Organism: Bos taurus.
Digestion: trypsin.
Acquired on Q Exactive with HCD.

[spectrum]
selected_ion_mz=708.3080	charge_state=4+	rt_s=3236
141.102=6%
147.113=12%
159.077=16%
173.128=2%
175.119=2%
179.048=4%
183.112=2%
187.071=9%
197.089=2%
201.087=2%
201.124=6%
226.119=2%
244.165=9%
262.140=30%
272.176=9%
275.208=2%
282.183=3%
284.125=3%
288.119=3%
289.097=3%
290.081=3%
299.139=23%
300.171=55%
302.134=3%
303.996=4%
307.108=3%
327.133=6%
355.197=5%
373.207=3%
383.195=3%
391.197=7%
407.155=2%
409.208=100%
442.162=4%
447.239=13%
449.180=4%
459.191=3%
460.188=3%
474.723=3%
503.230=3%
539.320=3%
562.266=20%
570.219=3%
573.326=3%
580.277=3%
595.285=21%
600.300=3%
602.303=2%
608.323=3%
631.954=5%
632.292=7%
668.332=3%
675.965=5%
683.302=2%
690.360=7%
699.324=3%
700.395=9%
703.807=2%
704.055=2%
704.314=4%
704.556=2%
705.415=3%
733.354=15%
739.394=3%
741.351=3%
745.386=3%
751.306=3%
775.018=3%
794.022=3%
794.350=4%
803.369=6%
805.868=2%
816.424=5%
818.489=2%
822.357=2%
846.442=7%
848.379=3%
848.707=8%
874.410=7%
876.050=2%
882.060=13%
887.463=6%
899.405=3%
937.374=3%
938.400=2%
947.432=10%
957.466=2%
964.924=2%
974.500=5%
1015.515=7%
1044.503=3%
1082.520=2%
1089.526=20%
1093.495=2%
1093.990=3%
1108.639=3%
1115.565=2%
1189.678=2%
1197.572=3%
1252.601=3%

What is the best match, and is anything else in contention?
N(deam)ATYGHYEPGEEFHDVEDAETYKK (95%)

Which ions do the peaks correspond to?
147.11 -> y1+, 275.21 -> y2+, 539.32 -> y4+, 739.39 -> y6+, 1082.52 -> y9+, 1197.57 -> y10+, 741.35 -> y12++, 805.87 -> y13++, 947.43 -> y16++, 631.95 -> y16+++, 1093.50 -> y18++, 775.02 -> y19+++, 794.02 -> y20+++, 848.38 -> y21+++, 882.06 -> y22+++, 187.07 -> b2+, 288.12 -> b3+, 937.37 -> b8+, 460.19 -> b8-H2O++, 159.08 -> a2+, 703.81 -> p-H2O++++, 704.06 -> p-NH3++++, 632.29 -> y16+++ M+1, 794.35 -> y20+++ M+1, 848.71 -> y21+++ M+1, 1093.99 -> y18++ M+1